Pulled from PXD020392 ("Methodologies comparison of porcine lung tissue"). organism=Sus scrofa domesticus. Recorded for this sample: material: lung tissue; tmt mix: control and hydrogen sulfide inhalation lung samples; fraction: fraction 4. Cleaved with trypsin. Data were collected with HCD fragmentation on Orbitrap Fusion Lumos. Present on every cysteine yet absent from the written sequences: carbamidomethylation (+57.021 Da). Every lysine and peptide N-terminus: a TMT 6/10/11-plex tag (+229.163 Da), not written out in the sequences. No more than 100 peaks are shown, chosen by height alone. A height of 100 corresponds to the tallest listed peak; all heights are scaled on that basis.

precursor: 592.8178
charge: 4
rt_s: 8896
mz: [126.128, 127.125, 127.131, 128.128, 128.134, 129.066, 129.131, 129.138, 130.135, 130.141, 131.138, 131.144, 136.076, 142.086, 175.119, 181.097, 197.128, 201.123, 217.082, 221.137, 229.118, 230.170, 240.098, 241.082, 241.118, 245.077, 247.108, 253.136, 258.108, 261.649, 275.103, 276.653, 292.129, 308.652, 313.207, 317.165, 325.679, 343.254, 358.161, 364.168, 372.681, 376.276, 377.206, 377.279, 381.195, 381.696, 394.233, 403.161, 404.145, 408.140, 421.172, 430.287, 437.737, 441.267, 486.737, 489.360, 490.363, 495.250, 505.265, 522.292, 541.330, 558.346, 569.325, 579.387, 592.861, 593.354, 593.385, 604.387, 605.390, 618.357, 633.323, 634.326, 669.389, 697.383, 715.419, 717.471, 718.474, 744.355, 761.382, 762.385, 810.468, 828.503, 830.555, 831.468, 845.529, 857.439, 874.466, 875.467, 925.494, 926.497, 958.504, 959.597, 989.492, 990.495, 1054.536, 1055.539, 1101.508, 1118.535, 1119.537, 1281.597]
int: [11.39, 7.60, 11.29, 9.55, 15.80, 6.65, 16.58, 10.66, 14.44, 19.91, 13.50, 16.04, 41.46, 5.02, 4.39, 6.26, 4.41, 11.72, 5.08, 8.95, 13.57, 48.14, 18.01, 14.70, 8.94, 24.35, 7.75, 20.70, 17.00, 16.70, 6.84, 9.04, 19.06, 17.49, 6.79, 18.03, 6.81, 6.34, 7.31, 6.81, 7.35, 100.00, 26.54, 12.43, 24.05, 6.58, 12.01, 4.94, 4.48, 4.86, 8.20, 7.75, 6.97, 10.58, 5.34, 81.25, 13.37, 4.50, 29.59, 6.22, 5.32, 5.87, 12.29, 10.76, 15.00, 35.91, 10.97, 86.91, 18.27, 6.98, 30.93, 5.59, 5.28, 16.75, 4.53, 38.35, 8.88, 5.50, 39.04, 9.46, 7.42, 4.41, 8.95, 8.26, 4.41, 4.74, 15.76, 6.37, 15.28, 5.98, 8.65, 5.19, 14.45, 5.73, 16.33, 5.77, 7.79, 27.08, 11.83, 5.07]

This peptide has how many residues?
15 residues long.

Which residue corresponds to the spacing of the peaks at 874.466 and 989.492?
The separation is 115.026, consistent with aspartate (D) at residue mass 115.027.

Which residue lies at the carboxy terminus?
Residue: lysine (K).

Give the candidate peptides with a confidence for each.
{"M[+15.9949]QQQLDEYQELLDIK": "99%"}

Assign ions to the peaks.
126.128 (reporter) | 127.125 (reporter) | 127.131 (reporter) | 128.128 (reporter) | 128.134 (reporter) | 129.131 (reporter) | 129.138 (reporter) | 130.135 (reporter) | 130.141 (reporter) | 131.138 (reporter) | 131.144 (reporter) | 136.076 (immonium Y) | 201.123 (internal-LD-CO) | 217.082 (internal-DE-CO) | 229.118 (internal-LD) | 230.170 (whole tag) | 240.098 (internal-QE-H2O) | 245.077 (internal-DE) | 258.108 (internal-QE) | 292.129 (internal-YQ) | 358.161 (internal-LDE) | 376.276 (y1) | 377.206 (b1) | 377.279 (y1 isotope) | 403.161 (internal-EYQ-H2O) | 408.140 (internal-DEY) | 421.172 (internal-EYQ) | 441.267 (b2-CH4SO) | 489.360 (y2) | 490.363 (y2 isotope) | 505.265 (b2) | 569.325 (b3-CH4SO) | 604.387 (y3) | 605.390 (y3 isotope) | 633.323 (b3) | 634.326 (b3 isotope) | 697.383 (b4-CH4SO) | 717.471 (y4) | 718.474 (y4 isotope) | 744.355 (b4-NH3) | 761.382 (b4) | 762.385 (b4 isotope) | 810.468 (b5-CH4SO) | 830.555 (y5) | 857.439 (b5-NH3) | 874.466 (b5) | 875.467 (b5 isotope) | 925.494 (b6-CH4SO) | 926.497 (b6-CH4SO isotope) | 959.597 (y6) | 989.492 (b6) | 990.495 (b6 isotope) | 1054.536 (b7-CH4SO) | 1055.539 (b7-CH4SO isotope) | 1101.508 (b7-NH3) | 1118.535 (b7) | 1119.537 (b7 isotope) | 1281.597 (b8)

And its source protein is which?
Prelamin-A/C (LMNA, Q3ZD69), residues 352 to 366 (shared; other genes: 4).

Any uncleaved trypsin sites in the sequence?
None present.

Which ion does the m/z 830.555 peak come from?
The m/z 830.555 peak is y5, meaning the last 5 residues (LLDIK), charge 1+.